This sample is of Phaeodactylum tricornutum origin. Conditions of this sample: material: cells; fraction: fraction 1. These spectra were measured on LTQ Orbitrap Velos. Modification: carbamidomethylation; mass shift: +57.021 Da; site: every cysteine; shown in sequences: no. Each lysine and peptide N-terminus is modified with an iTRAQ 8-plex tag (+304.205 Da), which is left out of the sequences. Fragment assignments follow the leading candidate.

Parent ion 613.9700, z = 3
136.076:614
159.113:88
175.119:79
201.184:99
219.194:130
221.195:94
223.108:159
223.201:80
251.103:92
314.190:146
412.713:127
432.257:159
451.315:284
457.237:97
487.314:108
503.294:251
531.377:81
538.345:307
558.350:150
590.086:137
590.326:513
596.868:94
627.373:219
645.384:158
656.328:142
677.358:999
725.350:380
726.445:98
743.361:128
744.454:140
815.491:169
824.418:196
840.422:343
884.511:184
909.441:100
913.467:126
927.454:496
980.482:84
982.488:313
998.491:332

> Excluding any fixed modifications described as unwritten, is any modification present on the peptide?
Yes, this peptide carries phosphorylation on S1.

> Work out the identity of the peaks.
{"y1": 175.119, "y4": 432.257, "y5": 503.294, "y6": 590.326, "y7": 677.358, "y8": 840.422, "y9": 927.454, "y10": 998.491, "b3": 656.328, "b4": 743.361, "b6": 913.467, "y9-H2O": 909.441, "y10-H2O": 980.482, "b2-H3PO4": 487.314, "b3-H3PO4": 558.350, "b4-H3PO4": 645.384, "b4-H2O": 725.350, "b5-H3PO4": 744.454, "b5-H2O": 824.418, "b6-H3PO4": 815.491, "b7-H2O": 982.488, "internal SY-CO": 223.108, "internal SY": 251.103, "Y immonium": 136.076}

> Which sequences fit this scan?
S(ph)LASVASYSSASVAR
Chance of being right: 0.99
Other possibilities: none close

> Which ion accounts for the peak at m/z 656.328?
mz=656.328; ion=b3; description=the first 3 residues (SLA), charge 1+

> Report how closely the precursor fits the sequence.
A theoretical m/z of 613.9767 puts the error at -10.9 ppm.

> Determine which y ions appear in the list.
y1, y4, y5, y6, y7, y8, y9 and y10.